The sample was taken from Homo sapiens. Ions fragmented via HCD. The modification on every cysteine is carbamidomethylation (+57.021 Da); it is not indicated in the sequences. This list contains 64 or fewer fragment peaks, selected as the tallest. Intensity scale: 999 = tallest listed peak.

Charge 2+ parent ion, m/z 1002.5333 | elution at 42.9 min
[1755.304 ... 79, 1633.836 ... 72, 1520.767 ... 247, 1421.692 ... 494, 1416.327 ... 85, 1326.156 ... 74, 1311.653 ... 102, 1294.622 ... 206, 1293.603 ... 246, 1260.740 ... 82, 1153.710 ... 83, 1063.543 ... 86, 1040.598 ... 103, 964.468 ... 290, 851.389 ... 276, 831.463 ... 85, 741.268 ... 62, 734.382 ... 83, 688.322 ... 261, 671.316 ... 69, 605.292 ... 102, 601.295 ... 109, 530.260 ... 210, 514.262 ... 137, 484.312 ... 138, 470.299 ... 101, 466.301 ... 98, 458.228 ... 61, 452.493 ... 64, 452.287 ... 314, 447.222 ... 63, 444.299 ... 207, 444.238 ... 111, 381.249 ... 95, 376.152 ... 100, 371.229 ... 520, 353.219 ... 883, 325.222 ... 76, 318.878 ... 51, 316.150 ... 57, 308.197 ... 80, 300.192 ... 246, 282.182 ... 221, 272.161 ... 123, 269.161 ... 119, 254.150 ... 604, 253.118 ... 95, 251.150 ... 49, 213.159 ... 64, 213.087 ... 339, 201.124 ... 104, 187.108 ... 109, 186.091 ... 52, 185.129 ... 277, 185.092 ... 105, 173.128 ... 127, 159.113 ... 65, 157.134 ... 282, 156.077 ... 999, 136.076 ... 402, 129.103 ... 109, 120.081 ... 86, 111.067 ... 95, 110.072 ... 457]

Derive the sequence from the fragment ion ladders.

Taking the precursor at m/z 1002.5333 with its charge of 2+, we get a neutral mass of 2003.052 Da.

Take water plus a proton (19.018) as the start and read the y series from the C-terminus:
y1 156.077: +137.059 = H
y2 269.161: +113.084 = L/I
y 514.262: +245.101 = perhaps M + N (order unknown)
y 601.295: +87.033 = S
y 688.322: +87.027 = S
y 851.389: +163.067 = Y
y 964.468: +113.079 = L/I
y 1063.543: +99.075 = V
y 1293.603: +230.060 = a gap consistent with D + D
y 1421.692: +128.089 = K
y 1520.767: +99.075 = V
y 1633.836: +113.069 = L/I
Step from the last y ion to MH+: 370.22 = unidentified residues

b series (read from the N-terminus; start 1.007, a proton):
b2 185.129: +184.122 = perhaps A + L/I (order unknown)
b3 272.161: +87.032 = S
b4 371.229: +99.068 = V
b5 484.312: +113.083 = L/I
b 1040.598: +556.286 = unidentified residues

Together the steps give [gap 184.122]SVLVK[gap 230.060]VLYSS[gap 245.101]LH, with each open stretch written as its mass. Each L may be isoleucine.

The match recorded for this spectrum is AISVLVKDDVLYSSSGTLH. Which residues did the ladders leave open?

AI weighs 184.121, for the gap of 184.122.
DD weighs 230.054, for the gap of 230.060.
SGT weighs 245.101, for the gap of 245.101.
Total: 2003.058 Da calculated, 2003.052 Da from the precursor.

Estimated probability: 99%
Annotated peaks: y1 156.08, b4-18 353.22, b3-18 254.15, b4 371.23, y13 1421.69, Imm-H 110.07, Imm-Y 136.08, y9 964.47, a2 157.13, b2 185.13, y8 851.39, y7 688.32, y14 1520.77, internal ISV 300.19, y12 1293.60, internal ISV-18 282.18, b5 484.31, y5 514.26, internal IS-28 173.13, b3 272.16, y2 269.16, y6 601.30, internal SV 187.11, internal IS 201.12, b10 1040.60, b5-18 466.30, y10 1063.54, y15 1633.84, internal SV-28 159.11, internal VL 213.16, internal VKDD 458.23, y2-18 251.15